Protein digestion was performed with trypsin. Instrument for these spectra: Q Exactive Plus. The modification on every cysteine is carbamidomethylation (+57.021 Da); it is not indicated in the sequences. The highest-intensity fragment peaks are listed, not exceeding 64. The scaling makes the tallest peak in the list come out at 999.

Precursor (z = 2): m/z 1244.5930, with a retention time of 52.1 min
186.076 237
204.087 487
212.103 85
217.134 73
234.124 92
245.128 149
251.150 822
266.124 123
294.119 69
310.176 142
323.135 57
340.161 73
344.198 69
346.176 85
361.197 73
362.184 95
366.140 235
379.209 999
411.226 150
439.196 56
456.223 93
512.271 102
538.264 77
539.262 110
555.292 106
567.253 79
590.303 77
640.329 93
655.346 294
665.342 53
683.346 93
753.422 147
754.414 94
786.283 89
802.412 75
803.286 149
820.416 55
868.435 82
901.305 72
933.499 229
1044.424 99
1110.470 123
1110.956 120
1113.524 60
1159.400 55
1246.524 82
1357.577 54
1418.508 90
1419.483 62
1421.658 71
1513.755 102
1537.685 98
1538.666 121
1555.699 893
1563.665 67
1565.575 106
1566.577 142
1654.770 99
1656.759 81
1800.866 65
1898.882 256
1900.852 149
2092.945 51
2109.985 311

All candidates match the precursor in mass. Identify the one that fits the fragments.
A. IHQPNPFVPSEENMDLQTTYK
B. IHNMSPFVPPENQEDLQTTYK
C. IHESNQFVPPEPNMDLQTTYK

A, namely IHQPNPFVPSEENMDLQTTYK. Matches among the b and y ions: 15 for A, 7 for B and 8 for C.

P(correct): 99%
Matched peaks:
* 310.176 = y2
* 411.226 = y3
* 512.271 = y4
* 640.329 = y5
* 753.422 = y6
* 868.435 = y7
* 1113.524 = y9
* 1555.699 = y13
* 1654.770 = y14
* 1898.882 = y16
* 2109.985 = y18
* 251.150 = b2
* 379.209 = b3
* 590.303 = b5
* 933.499 = b8
* 1537.685 = y13-H2O
* 1538.666 = y13-NH3
* 2092.945 = y18-NH3
* 361.197 = b3-H2O
* 362.184 = b3-NH3
* 212.103 = internal PN
* 217.134 = internal PF-CO
* 245.128 = internal PF
* 266.124 = internal HQ
* 340.161 = internal QPN
* 344.198 = internal PFV
* 456.223 = internal PNPF
* 555.292 = internal PNPFV